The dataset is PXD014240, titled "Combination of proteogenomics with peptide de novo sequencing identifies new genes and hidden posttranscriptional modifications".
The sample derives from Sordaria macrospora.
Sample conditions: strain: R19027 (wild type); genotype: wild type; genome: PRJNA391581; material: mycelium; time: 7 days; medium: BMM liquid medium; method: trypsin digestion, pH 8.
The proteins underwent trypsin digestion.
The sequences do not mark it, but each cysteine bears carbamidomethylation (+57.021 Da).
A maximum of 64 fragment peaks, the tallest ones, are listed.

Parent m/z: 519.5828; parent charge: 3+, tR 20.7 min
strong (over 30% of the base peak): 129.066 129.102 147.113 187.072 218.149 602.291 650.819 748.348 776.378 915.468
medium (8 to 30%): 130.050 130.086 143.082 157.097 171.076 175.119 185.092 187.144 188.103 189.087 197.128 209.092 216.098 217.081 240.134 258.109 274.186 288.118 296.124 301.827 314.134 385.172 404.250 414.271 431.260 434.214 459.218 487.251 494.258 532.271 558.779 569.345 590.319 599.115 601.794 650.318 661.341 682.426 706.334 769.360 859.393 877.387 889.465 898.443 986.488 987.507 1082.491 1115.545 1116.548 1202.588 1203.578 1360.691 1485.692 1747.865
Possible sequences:
1. AGEPSEAPWREEAK - 99%
Modified residues: none
Chemical formula: C67H101N19O24
Calculated monoisotopic mass: 1555.7267 Da
Error: -0.1 ppm
Matched intensity: 41%
Bonds covered: 8 of 13
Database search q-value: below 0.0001
Neutral mass: 1555.727 Da
Peak identities: y1-H2O at 129.102, y7 at 915.468, b2 at 129.066, y2 at 218.149, y1 at 147.113, y11²⁺ at 650.318, y1-NH3 at 130.086, b3 at 258.109, int(PSEA) at 385.172, int(EPS) at 314.134, y10²⁺ at 601.794, int(EPS-H2O) at 296.124, int(SEA) at 288.118, y9 isotope at 1116.548, y9 at 1115.545, y13 at 1485.692, y10 at 1202.588, y12-NH3²⁺ at 706.334, y7-NH3 at 898.443, int(PWREEA) at 769.360